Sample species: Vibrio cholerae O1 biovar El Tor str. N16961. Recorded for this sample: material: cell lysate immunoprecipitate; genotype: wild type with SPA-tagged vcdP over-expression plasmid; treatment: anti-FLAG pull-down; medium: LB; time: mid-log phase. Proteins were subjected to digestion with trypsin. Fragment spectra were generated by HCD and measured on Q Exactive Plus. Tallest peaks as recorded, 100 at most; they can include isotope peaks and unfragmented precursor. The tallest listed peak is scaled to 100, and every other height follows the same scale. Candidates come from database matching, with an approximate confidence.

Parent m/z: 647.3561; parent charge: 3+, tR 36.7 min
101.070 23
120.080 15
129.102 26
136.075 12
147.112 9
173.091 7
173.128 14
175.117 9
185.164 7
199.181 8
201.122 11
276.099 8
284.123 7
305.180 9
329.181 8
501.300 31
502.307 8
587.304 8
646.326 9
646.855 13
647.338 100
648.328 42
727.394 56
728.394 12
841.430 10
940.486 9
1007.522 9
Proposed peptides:
1. SLQLLM(+15.99)QVAVNPEPVSAK (0.90)
Mods: oxidation on M6
Monoisotopic mass: 1939.0448 Da
Error: +0.8 ppm
Intensity explained: 47%
Bonds covered: 7 of 17
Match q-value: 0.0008
Source protein: HTH-type transcriptional repressor AllR (VC_A0029, Q9KND6)
Species: Vibrio cholerae
Stretches of unproven order: S1-L2, L4-V10, P12-E13, P14-V15, S16-A17
What each peak is: 101.070 is Q immonium, 129.102 is y1-H2O, 147.112 is y1, 173.128 is a2, 201.122 is b2, 276.099 is internal M(+15.99)Q, 305.180 is y3, 329.181 is b3, 501.300 is y5, 502.307 is y5 isotope, 727.394 is y7, 728.394 is y7 isotope, 841.430 is y8